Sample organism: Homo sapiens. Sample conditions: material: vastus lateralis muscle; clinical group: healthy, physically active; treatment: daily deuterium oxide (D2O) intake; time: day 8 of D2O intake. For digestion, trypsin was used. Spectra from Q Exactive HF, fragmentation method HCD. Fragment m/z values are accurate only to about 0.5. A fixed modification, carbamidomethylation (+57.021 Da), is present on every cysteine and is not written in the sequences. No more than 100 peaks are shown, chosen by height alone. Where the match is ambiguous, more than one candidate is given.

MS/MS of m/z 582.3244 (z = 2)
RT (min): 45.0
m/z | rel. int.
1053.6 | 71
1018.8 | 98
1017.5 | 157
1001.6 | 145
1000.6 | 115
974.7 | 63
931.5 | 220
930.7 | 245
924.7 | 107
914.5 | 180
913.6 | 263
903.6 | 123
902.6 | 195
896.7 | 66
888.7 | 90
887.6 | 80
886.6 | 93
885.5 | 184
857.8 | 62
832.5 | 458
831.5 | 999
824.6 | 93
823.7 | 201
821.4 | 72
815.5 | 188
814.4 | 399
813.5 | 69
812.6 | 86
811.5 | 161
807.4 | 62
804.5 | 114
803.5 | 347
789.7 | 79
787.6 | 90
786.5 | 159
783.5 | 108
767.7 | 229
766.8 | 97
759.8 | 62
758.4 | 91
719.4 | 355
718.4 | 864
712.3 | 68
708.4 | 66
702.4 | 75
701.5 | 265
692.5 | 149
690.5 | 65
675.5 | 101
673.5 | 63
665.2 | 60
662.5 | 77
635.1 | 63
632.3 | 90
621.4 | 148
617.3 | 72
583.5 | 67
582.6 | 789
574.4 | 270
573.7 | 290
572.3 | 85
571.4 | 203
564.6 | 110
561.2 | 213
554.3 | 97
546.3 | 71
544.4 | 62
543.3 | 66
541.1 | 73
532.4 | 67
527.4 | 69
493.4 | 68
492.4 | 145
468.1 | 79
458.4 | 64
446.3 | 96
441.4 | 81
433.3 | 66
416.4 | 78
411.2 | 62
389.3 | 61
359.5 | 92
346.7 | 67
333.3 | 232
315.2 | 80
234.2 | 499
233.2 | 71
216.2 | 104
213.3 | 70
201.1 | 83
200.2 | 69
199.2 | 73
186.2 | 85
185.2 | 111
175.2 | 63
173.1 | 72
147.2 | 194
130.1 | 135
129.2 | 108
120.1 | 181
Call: (+43.01)-REELFIVSK
Probability correct: 0.70
Other contenders: none of these (prob. 0.30)
Measured neutral mass: 1162.634 Da
Fragment matches: 120.1 imm F, 129.2 y1-H2O, 147.2 y1, 200.2 b1, 216.2 y2-H2O, 234.2 y2, 333.3 y3, 446.3 y4, 458.4 b3, 543.3 a4, 554.3 b4-NH3, 571.4 b4, 572.3 b4 13C, 573.7 precursor-H2O^2, 701.5 b5-NH3, 702.4 b5-NH3 13C, 718.4 b5, 719.4 b5 13C, 803.5 a6, 831.5 b6, 832.5 b6 13C, 902.6 a7, 913.6 b7-NH3, 914.5 b7-NH3 13C, 930.7 b7, 1000.6 b8-NH3, 1017.5 b8